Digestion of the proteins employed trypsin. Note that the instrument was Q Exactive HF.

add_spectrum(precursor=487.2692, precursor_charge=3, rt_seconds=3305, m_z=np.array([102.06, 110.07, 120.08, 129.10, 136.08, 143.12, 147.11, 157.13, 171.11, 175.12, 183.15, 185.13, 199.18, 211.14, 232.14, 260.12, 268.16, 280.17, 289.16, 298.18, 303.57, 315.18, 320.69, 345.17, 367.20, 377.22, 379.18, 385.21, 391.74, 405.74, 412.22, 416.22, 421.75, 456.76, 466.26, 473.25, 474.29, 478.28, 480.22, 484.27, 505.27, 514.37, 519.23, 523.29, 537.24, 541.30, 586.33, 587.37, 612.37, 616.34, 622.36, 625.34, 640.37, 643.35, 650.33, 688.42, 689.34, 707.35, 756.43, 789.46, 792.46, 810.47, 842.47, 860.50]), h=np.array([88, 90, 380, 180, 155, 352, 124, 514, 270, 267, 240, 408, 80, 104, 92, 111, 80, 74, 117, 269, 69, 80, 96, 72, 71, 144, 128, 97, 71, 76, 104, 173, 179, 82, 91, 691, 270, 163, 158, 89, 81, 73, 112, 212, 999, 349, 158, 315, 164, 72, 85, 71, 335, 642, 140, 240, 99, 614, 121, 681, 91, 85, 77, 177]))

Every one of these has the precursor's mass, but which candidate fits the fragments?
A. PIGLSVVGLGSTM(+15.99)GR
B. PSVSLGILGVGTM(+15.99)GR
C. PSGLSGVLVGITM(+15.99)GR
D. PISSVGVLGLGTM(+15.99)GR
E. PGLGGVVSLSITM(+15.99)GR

The answer is PISSVGVLGLGTM(+15.99)GR, option D.

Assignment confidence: 99%
Fragment matches:
* 537.24 = y5
* 473.25 = y5-CH4SO
* 643.35 = y7-CH4SO
* 707.35 = y7
* 541.30 = b6
* 640.37 = b7
* 298.18 = b3
* 175.12 = y1
* 183.15 = a2
* 523.29 = b6-H2O
* 416.22 = y4-CH4SO
* 612.37 = a7
* 586.33 = y6-CH4SO
* 480.22 = y4
* 650.33 = y6
* 379.18 = y3
* 519.23 = y5-H2O
* 260.12 = y5-H2O 2+
* 211.14 = b2
* 689.34 = y7-H2O
* 385.21 = b4
* 232.14 = y2
* 466.26 = b5-H2O
* 792.46 = b9-H2O
* 484.27 = b5
* 622.36 = b7-H2O
* 810.47 = b9
* 315.18 = y3-CH4SO
* 280.17 = b3-H2O
* 616.34 = y13-H2O 2+
* 345.17 = y7-H2O 2+
* 367.20 = b4-H2O
* 625.34 = y13 2+